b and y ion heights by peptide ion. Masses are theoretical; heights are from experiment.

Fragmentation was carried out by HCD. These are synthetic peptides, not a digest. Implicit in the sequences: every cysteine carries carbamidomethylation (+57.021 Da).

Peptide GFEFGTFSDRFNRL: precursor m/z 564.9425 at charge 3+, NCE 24
| 132.102 | 11 | "y1";
| 205.097 | 618 | "b2";
| 288.203 | 1 | "y2";
| 334.140 | 229 | "b3";
| 353.211 | 34 | "y5²⁺";
| 402.246 | 3 | "y3";
| 410.725 | 12 | "y6²⁺";
| 454.241 | 83 | "y7²⁺";
| 481.208 | 22 | "b4";
| 527.775 | 152 | "y8²⁺";
| 538.230 | 6 | "b5";
| 549.314 | 3 | "y4";
| 578.299 | 100 | "y9²⁺";
| 606.810 | 704 | "y10²⁺";
| 639.277 | 2 | "b6";
| 680.344 | 999 | "y11²⁺";
| 705.415 | 8 | "y5";
| 744.865 | 911 | "y12²⁺"

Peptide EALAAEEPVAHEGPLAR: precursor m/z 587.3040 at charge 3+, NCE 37
| 175.119 | 125 | "y1";
| 201.087 | 838 | "b2";
| 246.156 | 37 | "y2";
| 257.161 | 6 | "y5²⁺";
| 314.171 | 137 | "b3";
| 359.240 | 7 | "y3";
| 385.208 | 37 | "b4";
| 390.212 | 259 | "y7²⁺";
| 425.730 | 275 | "y8²⁺";
| 456.293 | 76 | "y4";
| 475.264 | 83 | "y9²⁺";
| 513.314 | 551 | "y5";
| 523.791 | 999 | "y10²⁺";
| 559.777 | 3 | "b11²⁺";
| 588.312 | 71 | "y11²⁺";
| 642.357 | 416 | "y6";
| 652.833 | 82 | "y12²⁺";
| 688.352 | 195 | "y13²⁺";
| 723.870 | 121 | "y14²⁺";
| 779.416 | 466 | "y7";
| 780.412 | 129 | "y15²⁺";
| 850.453 | 447 | "y8";
| 949.521 | 114 | "y9";
| 1046.574 | 507 | "y10";
| 1175.617 | 59 | "y11";
| 1304.659 | 21 | "y12";
| 1375.696 | 9 | "y13";
| 1446.734 | 3 | "y14"

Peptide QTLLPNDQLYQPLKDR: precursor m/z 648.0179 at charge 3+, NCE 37
| 175.119 | 294 | "y1";
| 230.114 | 170 | "b2";
| 290.146 | 96 | "y2";
| 314.692 | 69 | "y5²⁺";
| 343.198 | 98 | "b3";
| 418.241 | 99 | "y3";
| 456.282 | 30 | "b4";
| 516.795 | 16 | "y8²⁺";
| 531.325 | 83 | "y4";
| 580.825 | 25 | "y9²⁺";
| 628.378 | 999 | "y5";
| 638.338 | 36 | "y10²⁺";
| 695.360 | 64 | "y11²⁺";
| 743.886 | 255 | "y12²⁺";
| 756.436 | 303 | "y6";
| 800.428 | 22 | "y13²⁺";
| 884.467 | 22 | "b15²⁺";
| 910.463 | 14 | "b8";
| 919.500 | 587 | "y7";
| 1032.584 | 219 | "y8";
| 1160.642 | 88 | "y9";
| 1275.669 | 85 | "y10";
| 1389.712 | 65 | "y11";
| 1486.765 | 42 | "y12"

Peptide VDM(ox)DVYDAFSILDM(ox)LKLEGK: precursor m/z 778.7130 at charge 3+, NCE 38
| 147.113 | 297 | "y1";
| 204.134 | 999 | "y2";
| 215.103 | 689 | "b2";
| 333.177 | 365 | "y3";
| 362.138 | 912 | "b3";
| 417.741 | 26 | "y7²⁺";
| 446.261 | 617 | "y4";
| 475.255 | 43 | "y8²⁺";
| 477.165 | 946 | "b4";
| 531.797 | 151 | "y9²⁺";
| 574.356 | 638 | "y5";
| 576.233 | 224 | "b5";
| 588.339 | 28 | "y10²⁺";
| 631.855 | 82 | "y11²⁺";
| 687.440 | 287 | "y6";
| 705.389 | 78 | "y12²⁺";
| 740.908 | 49 | "y13²⁺";
| 834.475 | 268 | "y7";
| 854.324 | 39 | "b7";
| 879.953 | 32 | "y15²⁺";
| 925.361 | 82 | "b8";
| 949.502 | 440 | "y8";
| 1062.586 | 436 | "y9";
| 1175.670 | 119 | "y10";
| 1262.702 | 240 | "y11";
| 1409.771 | 70 | "y12"

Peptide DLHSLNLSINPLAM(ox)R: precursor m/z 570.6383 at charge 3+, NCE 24
| 175.119 | 10 | "y1";
| 229.118 | 6 | "b2";
| 253.641 | 5 | "y4²⁺";
| 302.168 | 452 | "y5²⁺";
| 322.154 | 18 | "y2";
| 340.672 | 17 | "b6²⁺";
| 359.189 | 229 | "y6²⁺";
| 366.177 | 27 | "b3";
| 393.191 | 112 | "y3";
| 397.214 | 59 | "b7²⁺";
| 415.731 | 42 | "y7²⁺";
| 440.730 | 160 | "b8²⁺";
| 453.209 | 18 | "b4";
| 459.247 | 4 | "y8²⁺";
| 497.272 | 33 | "b9²⁺";
| 506.276 | 83 | "y4";
| 515.789 | 4 | "y9²⁺";
| 554.293 | 39 | "b10²⁺";
| 566.293 | 36 | "b5";
| 602.820 | 18 | "b11²⁺";
| 603.328 | 999 | "y5";
| 680.336 | 142 | "b6";
| 717.371 | 561 | "y6";
| 793.420 | 230 | "b7";
| 830.455 | 105 | "y7";
| 880.452 | 406 | "b8";
| 917.487 | 31 | "y8";
| 993.536 | 76 | "b9";
| 1107.579 | 94 | "b10"

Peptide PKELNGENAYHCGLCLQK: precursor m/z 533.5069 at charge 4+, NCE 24
| 147.113 | 137 | "y1";
| 226.155 | 38 | "b2";
| 291.666 | 64 | "b5²⁺";
| 320.177 | 34 | "b6²⁺";
| 355.198 | 37 | "b3";
| 384.698 | 199 | "b7²⁺";
| 418.535 | 63 | "b11³⁺";
| 439.715 | 73 | "y7²⁺";
| 441.719 | 46 | "b8²⁺";
| 455.213 | 90 | "y11³⁺";
| 471.879 | 54 | "b12³⁺";
| 477.238 | 79 | "b9²⁺";
| 508.244 | 145 | "y8²⁺";
| 517.234 | 34 | "y13³⁺";
| 548.286 | 82 | "y4";
| 555.249 | 47 | "y14³⁺";
| 582.325 | 63 | "b5";
| 589.776 | 229 | "y9²⁺";
| 625.294 | 326 | "y10²⁺";
| 627.299 | 46 | "b11²⁺";
| 678.656 | 90 | "y17³⁺";
| 682.316 | 999 | "y11²⁺";
| 718.392 | 94 | "y6";
| 746.837 | 67 | "y12²⁺";
| 768.389 | 39 | "b7";
| 775.348 | 290 | "y13²⁺";
| 792.367 | 47 | "b14²⁺";
| 872.383 | 35 | "b15²⁺";
| 878.422 | 85 | "y7";
| 953.469 | 62 | "b9";
| 1015.481 | 30 | "y8"

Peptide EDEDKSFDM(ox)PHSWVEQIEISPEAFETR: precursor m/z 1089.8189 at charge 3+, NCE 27
| 175.119 | 130 | "y1";
| 245.077 | 118 | "b2";
| 276.167 | 210 | "y2";
| 405.209 | 69 | "y3";
| 489.146 | 116 | "b4";
| 552.278 | 69 | "y4";
| 617.241 | 86 | "b5";
| 623.315 | 206 | "y5";
| 674.262 | 51 | "b11²⁺";
| 704.273 | 73 | "b6";
| 717.778 | 77 | "b12²⁺";
| 810.817 | 89 | "b13²⁺";
| 849.410 | 797 | "y7";
| 851.342 | 82 | "b7";
| 860.351 | 123 | "b14²⁺";
| 924.873 | 203 | "b15²⁺";
| 936.442 | 999 | "y8";
| 966.369 | 205 | "b8";
| 988.902 | 397 | "b16²⁺";
| 1029.500 | 56 | "y17²⁺";
| 1045.444 | 237 | "b17²⁺";
| 1049.526 | 731 | "y9";
| 1078.026 | 104 | "y18²⁺";
| 1109.965 | 270 | "b18²⁺";
| 1113.404 | 108 | "b9";
| 1151.544 | 124 | "y19²⁺";
| 1166.507 | 135 | "b19²⁺";
| 1178.569 | 916 | "y10";
| 1209.057 | 50 | "y20²⁺";
| 1210.023 | 120 | "b20²⁺";
| 1282.592 | 44 | "y21²⁺";
| 1291.653 | 358 | "y11";
| 1326.108 | 123 | "y22²⁺";
| 1390.155 | 44 | "y23²⁺";
| 1419.711 | 176 | "y12";
| 1447.669 | 46 | "y24²⁺";
| 1548.754 | 322 | "y13";
| 1647.822 | 101 | "y14";
| 1833.902 | 67 | "y15"

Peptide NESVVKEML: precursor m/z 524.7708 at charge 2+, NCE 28
| 132.102 | 649 | "y1";
| 244.093 | 690 | "b2";
| 263.142 | 90 | "y2";
| 331.125 | 113 | "b3";
| 430.193 | 70 | "b4";
| 520.280 | 393 | "y4";
| 619.348 | 566 | "y5";
| 718.417 | 230 | "y6";
| 786.399 | 278 | "b7";
| 805.449 | 999 | "y7"